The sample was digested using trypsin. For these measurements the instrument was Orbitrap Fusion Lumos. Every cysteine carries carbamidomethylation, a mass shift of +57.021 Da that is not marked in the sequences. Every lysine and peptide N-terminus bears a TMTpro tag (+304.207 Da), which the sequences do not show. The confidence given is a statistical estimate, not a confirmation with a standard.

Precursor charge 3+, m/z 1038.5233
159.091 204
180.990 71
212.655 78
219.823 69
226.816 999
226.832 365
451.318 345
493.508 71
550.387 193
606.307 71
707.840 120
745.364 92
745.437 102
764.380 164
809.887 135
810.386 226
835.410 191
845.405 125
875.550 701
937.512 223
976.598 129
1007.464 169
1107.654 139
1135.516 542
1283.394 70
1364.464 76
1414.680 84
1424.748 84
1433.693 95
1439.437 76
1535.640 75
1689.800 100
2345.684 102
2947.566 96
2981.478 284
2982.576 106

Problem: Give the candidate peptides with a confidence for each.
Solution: EGDGTAGDQPSLWAWMMTPEVVK [very strong]

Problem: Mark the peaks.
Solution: 159.091 [imm. W], 451.318 [y_1+], 550.387 [y_2+], 606.307 [b_3+], 764.380 [b_5+], 835.410 [b_6+], 875.550 [y_5+], 976.598 [y_6+], 1007.464 [b_8+], 1135.516 [b_9+], 1414.680 [b_12-H2O+], 1424.748 [y_9+], 1689.800 [b_14+]

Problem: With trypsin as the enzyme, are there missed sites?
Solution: No, none.

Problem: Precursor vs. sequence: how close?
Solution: theoretical_mz=1038.5238; error=-0.5 ppm.

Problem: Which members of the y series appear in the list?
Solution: y1, y2, y5, y6 and y9.